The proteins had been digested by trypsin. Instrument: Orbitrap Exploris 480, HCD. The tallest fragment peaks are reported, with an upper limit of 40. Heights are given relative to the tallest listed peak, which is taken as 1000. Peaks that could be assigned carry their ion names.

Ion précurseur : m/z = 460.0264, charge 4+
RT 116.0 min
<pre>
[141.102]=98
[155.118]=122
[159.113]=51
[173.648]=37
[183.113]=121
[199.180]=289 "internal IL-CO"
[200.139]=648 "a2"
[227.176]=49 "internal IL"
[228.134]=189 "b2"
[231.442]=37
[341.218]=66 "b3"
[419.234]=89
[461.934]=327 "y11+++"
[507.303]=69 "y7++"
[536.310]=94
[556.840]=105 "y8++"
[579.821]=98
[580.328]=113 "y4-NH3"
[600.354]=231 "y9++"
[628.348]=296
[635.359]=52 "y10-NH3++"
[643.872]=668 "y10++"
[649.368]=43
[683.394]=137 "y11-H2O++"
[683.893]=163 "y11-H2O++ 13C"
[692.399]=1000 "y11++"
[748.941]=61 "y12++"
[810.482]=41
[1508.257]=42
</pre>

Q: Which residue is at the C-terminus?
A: Lysine, i.e. K.

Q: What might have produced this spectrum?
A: NILLPSSVFRLFRFK
Confidence in the match: 0.99
Other candidates: none close

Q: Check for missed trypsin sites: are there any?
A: 2 skipped, after R10 and R13.